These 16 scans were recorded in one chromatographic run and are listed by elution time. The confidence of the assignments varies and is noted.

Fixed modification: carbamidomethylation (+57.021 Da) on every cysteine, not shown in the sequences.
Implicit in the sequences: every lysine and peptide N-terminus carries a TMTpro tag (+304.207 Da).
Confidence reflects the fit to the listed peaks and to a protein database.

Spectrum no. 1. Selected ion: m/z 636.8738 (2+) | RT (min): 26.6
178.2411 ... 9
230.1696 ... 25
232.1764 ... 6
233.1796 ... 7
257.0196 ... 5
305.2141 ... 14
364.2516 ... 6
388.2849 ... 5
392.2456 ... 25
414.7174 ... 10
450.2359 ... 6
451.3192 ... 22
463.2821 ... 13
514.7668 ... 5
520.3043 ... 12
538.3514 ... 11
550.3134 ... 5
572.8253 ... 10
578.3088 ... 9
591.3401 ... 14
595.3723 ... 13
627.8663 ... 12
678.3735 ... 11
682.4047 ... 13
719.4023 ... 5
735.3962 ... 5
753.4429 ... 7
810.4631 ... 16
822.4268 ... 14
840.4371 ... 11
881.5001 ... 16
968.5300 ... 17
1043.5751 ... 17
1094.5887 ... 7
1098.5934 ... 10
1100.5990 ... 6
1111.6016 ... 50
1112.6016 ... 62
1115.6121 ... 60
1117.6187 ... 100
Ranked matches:
1) SAGASGSK	very high
Interpreted peaks: y1 (451.32), y2 (538.35), y3 (595.37), y4 (682.40), y5 (753.44), y6 (810.46), y7 (881.50), b1 (392.25), b2 (463.28), b3 (520.30), b4 (591.34), b5 (678.37), b6 (735.40), b7 (822.43), a1 (364.25), prec-H2O++ (627.87), tag ion (305.21)

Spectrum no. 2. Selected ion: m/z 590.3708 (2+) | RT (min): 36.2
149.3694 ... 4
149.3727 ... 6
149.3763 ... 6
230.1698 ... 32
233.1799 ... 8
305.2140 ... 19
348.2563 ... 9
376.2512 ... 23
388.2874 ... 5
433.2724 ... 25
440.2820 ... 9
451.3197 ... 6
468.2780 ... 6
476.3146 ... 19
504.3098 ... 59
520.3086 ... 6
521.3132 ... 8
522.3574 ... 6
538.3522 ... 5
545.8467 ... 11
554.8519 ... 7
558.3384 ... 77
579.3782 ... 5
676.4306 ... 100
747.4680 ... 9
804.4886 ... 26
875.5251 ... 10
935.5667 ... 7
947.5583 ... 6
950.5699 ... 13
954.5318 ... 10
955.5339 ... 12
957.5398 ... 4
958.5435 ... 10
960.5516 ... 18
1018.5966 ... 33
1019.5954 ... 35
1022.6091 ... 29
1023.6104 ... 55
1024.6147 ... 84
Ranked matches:
1) AGAPGKA	very high
Interpreted peaks: y2 (522.36), y3 (579.38), y4 (676.43), y5 (747.47), y6 (804.49), b1 (376.25), b2 (433.27), b3 (504.31), b6++ (545.85), a1 (348.26), a3 (476.31), tag ion (305.21)

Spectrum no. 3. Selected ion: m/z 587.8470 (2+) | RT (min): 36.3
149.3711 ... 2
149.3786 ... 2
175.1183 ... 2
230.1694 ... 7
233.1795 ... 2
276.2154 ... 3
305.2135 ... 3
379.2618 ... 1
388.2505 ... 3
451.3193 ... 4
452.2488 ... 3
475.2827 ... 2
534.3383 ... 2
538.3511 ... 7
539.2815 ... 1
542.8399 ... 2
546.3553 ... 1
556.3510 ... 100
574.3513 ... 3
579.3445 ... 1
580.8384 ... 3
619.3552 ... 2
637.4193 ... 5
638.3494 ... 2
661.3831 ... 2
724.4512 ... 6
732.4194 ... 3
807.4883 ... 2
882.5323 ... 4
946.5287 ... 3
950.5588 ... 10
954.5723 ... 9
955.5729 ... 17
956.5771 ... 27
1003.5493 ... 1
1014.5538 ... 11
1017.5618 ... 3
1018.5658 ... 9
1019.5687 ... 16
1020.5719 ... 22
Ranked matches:
1) QNAPTLAR	low
Interpreted peaks: y1 (175.12), prec-NH3++ (579.34), tag ion (305.21)

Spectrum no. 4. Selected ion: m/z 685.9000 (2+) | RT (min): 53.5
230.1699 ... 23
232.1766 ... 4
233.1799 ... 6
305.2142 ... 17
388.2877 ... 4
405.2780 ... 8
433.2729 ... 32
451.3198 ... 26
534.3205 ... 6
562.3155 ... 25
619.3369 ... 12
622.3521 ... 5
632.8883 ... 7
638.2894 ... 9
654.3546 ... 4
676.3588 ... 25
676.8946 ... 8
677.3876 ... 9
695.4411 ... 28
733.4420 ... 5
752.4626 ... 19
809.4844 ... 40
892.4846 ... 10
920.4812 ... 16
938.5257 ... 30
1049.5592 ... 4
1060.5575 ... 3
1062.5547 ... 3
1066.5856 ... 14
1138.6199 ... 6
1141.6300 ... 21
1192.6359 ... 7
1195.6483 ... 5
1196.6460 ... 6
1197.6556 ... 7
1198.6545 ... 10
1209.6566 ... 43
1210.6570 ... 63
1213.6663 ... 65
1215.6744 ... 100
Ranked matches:
1) QEGGPFK	very high
Interpreted peaks: y1 (451.32), y3 (695.44), y4 (752.46), y5 (809.48), y6 (938.53), b1 (433.27), b2 (562.32), b3 (619.34), b4 (676.36), b6 (920.48), a1 (405.28), a2 (534.32), a6 (892.48), prec-H2O++ (676.89), prec-NH3++ (677.39), tag ion (305.21)

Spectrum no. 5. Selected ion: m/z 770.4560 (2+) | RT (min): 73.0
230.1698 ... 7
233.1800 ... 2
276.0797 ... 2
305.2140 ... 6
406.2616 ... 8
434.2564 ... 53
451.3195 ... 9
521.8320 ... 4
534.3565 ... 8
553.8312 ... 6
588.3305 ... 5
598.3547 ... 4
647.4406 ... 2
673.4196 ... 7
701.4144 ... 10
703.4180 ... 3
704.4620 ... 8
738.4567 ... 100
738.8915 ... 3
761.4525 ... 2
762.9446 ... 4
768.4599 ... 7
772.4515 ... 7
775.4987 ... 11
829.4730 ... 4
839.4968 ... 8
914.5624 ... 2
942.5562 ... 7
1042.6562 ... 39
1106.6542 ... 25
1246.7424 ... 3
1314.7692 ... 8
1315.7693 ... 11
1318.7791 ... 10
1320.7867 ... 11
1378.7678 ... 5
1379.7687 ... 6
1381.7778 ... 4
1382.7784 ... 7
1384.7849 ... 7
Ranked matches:
1) EPGIAGLM(ox)K	very high
Interpreted peaks: y1 (451.32), y2 (598.35), y4 (768.46), y5 (839.50), y8 (1106.65), y8++ (553.83), b1 (434.26), b3 (588.33), b4 (701.41), b5 (772.45), b6 (829.47), b7 (942.56), y2-CH4SO (534.36), y3-CH4SO (647.44), y4-CH4SO (704.46), y5-CH4SO (775.50), y8-CH4SO (1042.66), y8-CH4SO++ (521.83), a1 (406.26), a4 (673.42), a7 (914.56), prec-CH4SO++ (738.46), prec-H2O++ (761.45), tag ion (305.21)

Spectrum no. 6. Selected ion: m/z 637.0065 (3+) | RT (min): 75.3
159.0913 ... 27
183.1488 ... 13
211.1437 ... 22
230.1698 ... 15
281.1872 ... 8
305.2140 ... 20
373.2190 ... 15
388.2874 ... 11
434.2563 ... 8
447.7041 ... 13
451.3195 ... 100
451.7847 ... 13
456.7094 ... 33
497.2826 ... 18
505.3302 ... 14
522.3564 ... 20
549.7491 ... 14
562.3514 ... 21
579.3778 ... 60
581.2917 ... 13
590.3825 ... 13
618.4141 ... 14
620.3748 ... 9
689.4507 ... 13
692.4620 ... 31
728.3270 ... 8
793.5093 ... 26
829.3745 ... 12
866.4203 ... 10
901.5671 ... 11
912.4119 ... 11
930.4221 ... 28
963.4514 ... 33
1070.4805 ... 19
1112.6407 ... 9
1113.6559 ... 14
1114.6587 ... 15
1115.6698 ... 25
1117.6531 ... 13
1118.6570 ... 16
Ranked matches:
1) EM(ox)M(ox)TTWTLQK	very high
Interpreted peaks: y1 (451.32), y2 (579.38), y3 (692.46), y4 (793.51), b1 (434.26), b2 (581.29), b3 (728.33), b4 (829.37), b5 (930.42), y2-NH3 (562.35), b5-CH4SO (866.42), b5-H2O (912.41), W immonium (159.09), tag ion (305.21)

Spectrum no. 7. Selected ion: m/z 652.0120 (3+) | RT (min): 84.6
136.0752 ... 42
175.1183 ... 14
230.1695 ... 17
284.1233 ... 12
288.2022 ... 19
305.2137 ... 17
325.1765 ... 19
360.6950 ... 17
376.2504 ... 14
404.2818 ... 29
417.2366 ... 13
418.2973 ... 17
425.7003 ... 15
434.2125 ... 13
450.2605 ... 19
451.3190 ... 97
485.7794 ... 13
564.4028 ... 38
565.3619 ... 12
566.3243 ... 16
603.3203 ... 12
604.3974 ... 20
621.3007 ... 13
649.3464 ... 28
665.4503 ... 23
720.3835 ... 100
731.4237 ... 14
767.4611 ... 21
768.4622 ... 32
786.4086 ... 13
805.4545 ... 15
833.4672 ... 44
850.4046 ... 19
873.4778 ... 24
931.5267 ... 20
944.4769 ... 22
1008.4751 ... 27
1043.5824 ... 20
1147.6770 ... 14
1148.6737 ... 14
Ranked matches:
1) DTQALLSATQAM(ox)DLR	very high
Interpreted peaks: y1 (175.12), y2 (288.20), y5 (621.30), y7 (850.40), y9 (1008.48), b3 (649.35), b4 (720.38), b5 (833.47), y7-CH4SO (786.41), y9-CH4SO (944.48), tag ion (305.21)

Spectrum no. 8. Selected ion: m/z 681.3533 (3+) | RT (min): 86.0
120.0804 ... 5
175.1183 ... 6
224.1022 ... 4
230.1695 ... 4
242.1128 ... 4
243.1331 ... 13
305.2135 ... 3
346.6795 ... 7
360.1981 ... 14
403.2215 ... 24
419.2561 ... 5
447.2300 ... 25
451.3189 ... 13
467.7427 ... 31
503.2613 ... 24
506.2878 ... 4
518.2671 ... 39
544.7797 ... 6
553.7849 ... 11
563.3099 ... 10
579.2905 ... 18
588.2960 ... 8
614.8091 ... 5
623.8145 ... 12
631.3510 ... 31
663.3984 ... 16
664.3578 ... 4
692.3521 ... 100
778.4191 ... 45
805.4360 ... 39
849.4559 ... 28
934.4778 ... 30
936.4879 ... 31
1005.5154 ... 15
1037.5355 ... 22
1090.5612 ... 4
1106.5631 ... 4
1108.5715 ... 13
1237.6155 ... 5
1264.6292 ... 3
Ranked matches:
1) NSGELEATSAFLASGQR	very high
Interpreted peaks: y1 (175.12), y3 (360.20), y4 (447.23), y5 (518.27), y6 (631.35), y7 (778.42), y8 (849.46), y9 (936.49), y10 (1037.54), y11 (1108.57), y12 (1237.62), b1 (419.26), b2 (506.29), b3 (563.31), b4 (692.35), b5 (805.44), b6 (934.48), b7 (1005.52), b8 (1106.56), b10 (1264.63), y11-H2O (1090.56), a4 (664.36), EL internal (243.13), F immonium (120.08), tag ion (305.21)

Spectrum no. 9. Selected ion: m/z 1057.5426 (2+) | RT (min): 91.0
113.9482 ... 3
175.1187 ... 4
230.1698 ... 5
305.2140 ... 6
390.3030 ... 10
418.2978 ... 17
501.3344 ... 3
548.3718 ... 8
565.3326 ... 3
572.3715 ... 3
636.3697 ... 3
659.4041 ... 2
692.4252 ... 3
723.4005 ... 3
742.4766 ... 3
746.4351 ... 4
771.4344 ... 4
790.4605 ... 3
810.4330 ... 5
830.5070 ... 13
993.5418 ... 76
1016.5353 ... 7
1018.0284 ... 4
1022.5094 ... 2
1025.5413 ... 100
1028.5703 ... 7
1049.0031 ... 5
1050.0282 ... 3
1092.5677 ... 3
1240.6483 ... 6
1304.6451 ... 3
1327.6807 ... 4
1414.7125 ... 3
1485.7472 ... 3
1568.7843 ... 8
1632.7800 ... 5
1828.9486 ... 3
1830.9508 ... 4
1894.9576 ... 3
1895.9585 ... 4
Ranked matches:
1) IM(ox)ASSPDM(ox)DLATVSALR	very high
Interpreted peaks: y1 (175.12), y8 (830.51), y10 (1092.57), y12 (1304.65), b1 (418.30), b2 (565.33), b3 (636.37), b4 (723.40), b5 (810.43), b7 (1022.51), y10-CH4SO (1028.57), y12-CH4SO (1240.65), y13-CH4SO (1327.68), y14-CH4SO (1414.71), y15-CH4SO (1485.75), y16-CH4SO (1632.78), b2-CH4SO (501.33), b3-CH4SO (572.37), b4-CH4SO (659.40), b5-CH4SO (746.44), a1 (390.30), prec-CH4SO++ (1025.54), tag ion (305.21)

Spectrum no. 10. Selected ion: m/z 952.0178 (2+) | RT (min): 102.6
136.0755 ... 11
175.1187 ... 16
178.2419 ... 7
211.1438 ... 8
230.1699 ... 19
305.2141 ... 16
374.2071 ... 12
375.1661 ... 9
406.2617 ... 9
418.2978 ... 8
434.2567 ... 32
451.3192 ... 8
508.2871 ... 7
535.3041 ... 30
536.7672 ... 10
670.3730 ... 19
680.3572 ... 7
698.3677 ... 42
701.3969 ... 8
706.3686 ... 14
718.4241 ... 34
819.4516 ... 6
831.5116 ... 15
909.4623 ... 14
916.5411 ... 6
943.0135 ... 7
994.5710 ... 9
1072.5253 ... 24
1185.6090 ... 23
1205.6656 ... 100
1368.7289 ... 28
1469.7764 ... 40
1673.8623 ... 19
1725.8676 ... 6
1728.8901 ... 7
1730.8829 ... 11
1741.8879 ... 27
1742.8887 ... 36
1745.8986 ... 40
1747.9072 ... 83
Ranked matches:
1) ETYPNYLPLYVAR	very high
Interpreted peaks: y1 (175.12), y4 (508.29), y6 (718.42), y7 (831.51), y8 (994.57), y10 (1205.67), y11 (1368.73), y12 (1469.78), b1 (434.26), b2 (535.30), b3 (698.37), b5 (909.46), b6 (1072.53), b7 (1185.61), y6-NH3 (701.40), b3-H2O (680.36), a1 (406.26), a3 (670.37), prec-H2O++ (943.01), LP internal (211.14), YLP internal (374.21), YPN internal (375.17), Y immonium (136.08), tag ion (305.21)

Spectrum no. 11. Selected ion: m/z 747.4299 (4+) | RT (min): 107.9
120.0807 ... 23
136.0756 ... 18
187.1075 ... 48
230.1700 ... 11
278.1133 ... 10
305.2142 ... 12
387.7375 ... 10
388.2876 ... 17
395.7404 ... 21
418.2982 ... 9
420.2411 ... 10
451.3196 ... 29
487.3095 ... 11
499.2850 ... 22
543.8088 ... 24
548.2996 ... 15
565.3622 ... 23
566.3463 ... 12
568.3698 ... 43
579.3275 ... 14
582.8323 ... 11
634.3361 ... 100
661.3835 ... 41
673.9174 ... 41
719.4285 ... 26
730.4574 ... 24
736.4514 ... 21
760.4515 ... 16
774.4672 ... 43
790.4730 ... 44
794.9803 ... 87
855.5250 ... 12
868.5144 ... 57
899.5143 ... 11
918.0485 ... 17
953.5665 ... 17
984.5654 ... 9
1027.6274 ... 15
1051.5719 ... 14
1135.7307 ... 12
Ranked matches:
1) DQLIYNLLKEEQTPQNK	very high
Interpreted peaks: y1 (451.32), y2 (565.36), y4 (790.47), y4++ (395.74), b1 (420.24), b2 (548.30), b3 (661.38), b4 (774.47), b6 (1051.57), b9++ (855.53), b11++ (984.57), Y immonium (136.08), tag ion (305.21)

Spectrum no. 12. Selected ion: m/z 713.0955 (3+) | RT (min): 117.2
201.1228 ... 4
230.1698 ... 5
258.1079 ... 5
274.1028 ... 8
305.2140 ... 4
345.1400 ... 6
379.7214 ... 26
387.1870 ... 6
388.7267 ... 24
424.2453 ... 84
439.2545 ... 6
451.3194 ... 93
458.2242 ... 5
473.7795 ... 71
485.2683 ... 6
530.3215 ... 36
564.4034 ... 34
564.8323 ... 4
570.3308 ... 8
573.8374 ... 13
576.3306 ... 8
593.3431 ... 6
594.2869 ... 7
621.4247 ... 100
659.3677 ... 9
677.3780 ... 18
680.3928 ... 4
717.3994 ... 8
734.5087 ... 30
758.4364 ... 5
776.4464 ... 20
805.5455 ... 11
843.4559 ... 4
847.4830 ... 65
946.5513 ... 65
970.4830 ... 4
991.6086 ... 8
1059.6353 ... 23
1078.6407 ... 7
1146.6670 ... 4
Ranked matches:
1) DGVTVAVISGEALGIK	very high
Interpreted peaks: y1 (451.32), y2 (564.40), y3 (621.42), y4 (734.51), y5 (805.55), y7 (991.61), y8 (1078.64), b3 (576.33), b4 (677.38), b5 (776.45), b6 (847.48), b7 (946.55), b8 (1059.64), b9 (1146.67), b4-H2O (659.37), b5-H2O (758.44), VT internal (201.12), GEA internal (258.11), SGE internal (274.10), SGEA internal (345.14), ISGE internal (387.19), tag ion (305.21)

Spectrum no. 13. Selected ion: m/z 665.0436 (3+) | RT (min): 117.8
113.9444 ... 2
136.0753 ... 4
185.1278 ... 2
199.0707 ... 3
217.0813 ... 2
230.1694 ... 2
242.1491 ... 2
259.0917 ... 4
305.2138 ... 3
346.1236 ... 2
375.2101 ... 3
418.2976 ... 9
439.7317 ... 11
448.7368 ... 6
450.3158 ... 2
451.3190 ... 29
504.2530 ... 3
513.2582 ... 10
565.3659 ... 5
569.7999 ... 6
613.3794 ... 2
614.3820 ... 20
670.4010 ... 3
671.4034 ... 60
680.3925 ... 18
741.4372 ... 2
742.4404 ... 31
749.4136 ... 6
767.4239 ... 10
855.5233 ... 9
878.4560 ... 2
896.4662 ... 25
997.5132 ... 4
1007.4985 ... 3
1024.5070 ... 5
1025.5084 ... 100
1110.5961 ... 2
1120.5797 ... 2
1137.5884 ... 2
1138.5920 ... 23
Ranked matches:
1) IFDSEEILAGYK	very high
Interpreted peaks: y1 (451.32), y2 (614.38), y3 (671.40), y4 (742.44), y5 (855.52), b1 (418.30), b2 (565.37), b3 (680.39), b4 (767.42), b5 (896.47), b6 (1025.51), b7 (1138.59), b4-H2O (749.41), b5-H2O (878.46), b6-H2O (1007.50), b7-H2O (1120.58), a6 (997.51), a7 (1110.60), LA internal (185.13), SE-H2O internal (199.07), SE internal (217.08), LAG internal (242.15), EE internal (259.09), SEE internal (346.12), Y immonium (136.08), tag ion (305.21)

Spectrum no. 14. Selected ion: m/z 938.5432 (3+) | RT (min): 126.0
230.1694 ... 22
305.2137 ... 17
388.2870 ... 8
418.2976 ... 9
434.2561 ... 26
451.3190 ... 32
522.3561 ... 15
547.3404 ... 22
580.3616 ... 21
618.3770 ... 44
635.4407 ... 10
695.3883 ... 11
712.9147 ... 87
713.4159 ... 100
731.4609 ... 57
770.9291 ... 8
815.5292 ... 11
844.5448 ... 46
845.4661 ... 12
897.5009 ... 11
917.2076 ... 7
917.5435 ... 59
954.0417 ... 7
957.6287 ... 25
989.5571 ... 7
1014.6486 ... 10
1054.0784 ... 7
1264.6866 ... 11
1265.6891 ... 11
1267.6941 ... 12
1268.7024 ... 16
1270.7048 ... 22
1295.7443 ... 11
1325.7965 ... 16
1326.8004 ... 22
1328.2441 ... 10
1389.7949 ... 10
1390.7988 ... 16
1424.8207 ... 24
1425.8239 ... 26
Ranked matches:
1) ELAILLGM(ox)LDPAEKDEK	very high
Interpreted peaks: y1 (451.32), y2 (580.36), y3 (695.39), y7 (1424.82), y7++ (712.91), b1 (434.26), b2 (547.34), b3 (618.38), b4 (731.46), b5 (844.54), b6 (957.63), b7 (1014.65), b10 (1389.79), b10-CH4SO (1325.80), prec-CH4SO+++ (917.21), PAEKD internal (845.47), tag ion (305.21), y7++ isotope (713.42), b10-CH4SO isotope (1326.80), b10 isotope (1390.80), y7 isotope (1425.82)

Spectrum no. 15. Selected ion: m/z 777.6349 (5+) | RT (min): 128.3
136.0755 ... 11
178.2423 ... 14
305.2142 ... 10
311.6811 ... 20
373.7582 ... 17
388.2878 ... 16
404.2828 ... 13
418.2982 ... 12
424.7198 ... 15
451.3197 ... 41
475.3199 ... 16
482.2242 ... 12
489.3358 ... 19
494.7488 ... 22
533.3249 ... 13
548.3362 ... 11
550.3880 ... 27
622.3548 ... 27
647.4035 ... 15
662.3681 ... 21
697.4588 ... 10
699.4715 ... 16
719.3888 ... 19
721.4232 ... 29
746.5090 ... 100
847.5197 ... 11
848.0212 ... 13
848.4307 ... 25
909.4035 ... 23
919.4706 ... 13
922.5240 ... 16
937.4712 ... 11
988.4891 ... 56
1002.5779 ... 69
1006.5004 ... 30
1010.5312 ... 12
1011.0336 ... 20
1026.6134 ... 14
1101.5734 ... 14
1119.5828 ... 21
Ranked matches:
1) VEEGEASLPSPAM(ox)TLSSAIDSVDKVPVVK	high
Interpreted peaks: y1 (451.32), y2 (550.39), y4 (746.51), y4++ (373.76), y10++ (847.52), y14++ (1026.61), y21+++ (922.52), b1 (404.28), b2 (533.32), b3 (662.37), b4 (719.39), b5 (848.43), b6 (919.47), b7 (1006.50), b8 (1119.58), b7-H2O (988.49), b8-H2O (1101.57), DK internal (548.34), VDK internal (647.40), tag ion (305.21), y10++ isotope (848.02)

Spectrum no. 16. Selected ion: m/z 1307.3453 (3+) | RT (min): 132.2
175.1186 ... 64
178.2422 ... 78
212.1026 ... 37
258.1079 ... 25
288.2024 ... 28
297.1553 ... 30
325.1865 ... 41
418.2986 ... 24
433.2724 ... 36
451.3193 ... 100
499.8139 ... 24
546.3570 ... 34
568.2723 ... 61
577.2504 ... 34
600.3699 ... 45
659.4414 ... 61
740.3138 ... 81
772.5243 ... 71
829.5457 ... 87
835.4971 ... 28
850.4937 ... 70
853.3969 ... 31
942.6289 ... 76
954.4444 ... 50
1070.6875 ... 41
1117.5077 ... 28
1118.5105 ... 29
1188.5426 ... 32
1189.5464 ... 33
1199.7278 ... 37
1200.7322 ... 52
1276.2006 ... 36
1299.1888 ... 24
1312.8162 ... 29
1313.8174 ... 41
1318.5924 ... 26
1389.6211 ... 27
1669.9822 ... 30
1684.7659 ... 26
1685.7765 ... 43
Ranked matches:
1) QILLGIQELLNEPNIQDPAQAEAYTIYCQNR	very high
Interpreted peaks: y1 (175.12), y4 (577.25), y5 (740.31), y6 (853.40), y7 (954.44), y8 (1117.51), y9 (1188.54), y14 (1684.77), b1 (433.27), b2 (546.36), b3 (659.44), b4 (772.52), b5 (829.55), b6 (942.63), b7 (1070.69), b8 (1199.73), b9 (1312.82), PN internal (212.10), QE internal (258.11), PAQ internal (297.16), PNI internal (325.19), PNIQD internal (568.27), y8 isotope (1118.51), y9 isotope (1189.55), b8 isotope (1200.73), b9 isotope (1313.82), y14 isotope (1685.78)

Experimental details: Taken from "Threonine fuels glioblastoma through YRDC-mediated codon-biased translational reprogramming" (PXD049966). The analysed material came from Homo sapiens. Sample conditions: strain: GSC456; material: glioblastoma stem cells; health: glioblastoma; fraction: 04. Proteins were subjected to digestion with trypsin. Setup: Orbitrap Fusion Lumos, HCD.